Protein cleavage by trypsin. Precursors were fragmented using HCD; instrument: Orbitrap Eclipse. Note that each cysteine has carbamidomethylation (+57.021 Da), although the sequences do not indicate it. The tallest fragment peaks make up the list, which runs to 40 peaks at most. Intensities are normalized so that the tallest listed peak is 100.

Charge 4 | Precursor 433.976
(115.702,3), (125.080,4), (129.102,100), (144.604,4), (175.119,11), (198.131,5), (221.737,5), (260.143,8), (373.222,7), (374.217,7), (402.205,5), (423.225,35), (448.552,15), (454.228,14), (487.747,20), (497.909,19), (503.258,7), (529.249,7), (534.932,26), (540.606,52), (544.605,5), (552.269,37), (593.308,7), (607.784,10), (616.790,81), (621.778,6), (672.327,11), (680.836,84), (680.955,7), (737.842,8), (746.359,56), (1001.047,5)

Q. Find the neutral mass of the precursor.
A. The value is 1731.875 Da, the product of (m/z − 1.00728) and 4.

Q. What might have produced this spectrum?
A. LKMKEEEWREAQR, 0.99

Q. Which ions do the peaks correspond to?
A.
175.12 → y1
374.22 → y3
503.26 → y4
423.23 → y6^2
487.75 → y7^2
552.27 → y8^2
616.79 → y9^2
680.84 → y10^2
454.23 → y10^3
746.36 → y11^2
497.91 → y11^3
540.61 → y12^3
607.78 → y9-18^2
672.33 → y10-17^2
737.84 → y11-17^2
260.14 → int. KM

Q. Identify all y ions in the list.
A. y1, y3, y4, y6, y7, y8, y9, y10, y11 and y12.